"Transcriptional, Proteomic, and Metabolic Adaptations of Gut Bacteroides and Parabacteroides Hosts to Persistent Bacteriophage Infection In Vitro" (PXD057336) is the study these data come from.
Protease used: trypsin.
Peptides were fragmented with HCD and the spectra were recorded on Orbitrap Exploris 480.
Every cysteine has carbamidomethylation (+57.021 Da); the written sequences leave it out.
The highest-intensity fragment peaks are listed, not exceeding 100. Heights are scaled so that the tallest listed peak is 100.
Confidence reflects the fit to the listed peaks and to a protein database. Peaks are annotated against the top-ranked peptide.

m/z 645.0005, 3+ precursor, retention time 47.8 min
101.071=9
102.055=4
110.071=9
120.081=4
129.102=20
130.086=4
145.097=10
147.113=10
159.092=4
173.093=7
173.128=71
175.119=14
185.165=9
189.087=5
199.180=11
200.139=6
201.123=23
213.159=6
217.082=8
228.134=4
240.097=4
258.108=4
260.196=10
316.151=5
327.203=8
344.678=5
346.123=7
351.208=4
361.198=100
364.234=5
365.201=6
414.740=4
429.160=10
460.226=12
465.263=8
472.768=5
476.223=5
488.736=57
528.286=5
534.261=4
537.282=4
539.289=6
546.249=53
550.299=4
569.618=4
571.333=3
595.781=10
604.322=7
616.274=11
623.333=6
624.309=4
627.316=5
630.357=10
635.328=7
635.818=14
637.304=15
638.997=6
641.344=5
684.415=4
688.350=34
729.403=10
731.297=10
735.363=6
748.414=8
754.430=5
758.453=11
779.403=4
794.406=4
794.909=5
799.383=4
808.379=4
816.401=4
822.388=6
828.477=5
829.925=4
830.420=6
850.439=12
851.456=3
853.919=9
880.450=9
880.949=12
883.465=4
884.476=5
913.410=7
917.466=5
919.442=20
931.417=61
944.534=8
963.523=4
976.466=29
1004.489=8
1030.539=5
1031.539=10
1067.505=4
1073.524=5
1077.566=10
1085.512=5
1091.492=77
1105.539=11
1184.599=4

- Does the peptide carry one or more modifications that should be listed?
  No reportable modification.

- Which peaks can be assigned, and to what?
  101.071,Imm-Q
102.055,Imm-E
110.071,Imm-H
129.102,y1-H2O
130.086,y1-NH3
147.113,y1
199.180,a2
260.196,y2
344.678,y6 2+
364.234,b3
365.201,b6 2+
414.740,b7 2+
465.263,b8 2+
550.299,b10-H2O 2+
569.618,y15 3+
623.333,b11 2+
638.997,precursor-H2O 3+
688.350,y6
729.403,b6
799.383,y7-NH3
816.401,y7
828.477,b7
853.919,y15 2+
917.466,y8
1004.489,y9
1105.539,y10

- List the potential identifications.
    LLHVEHVTSTQPESDIK (confidence 90%)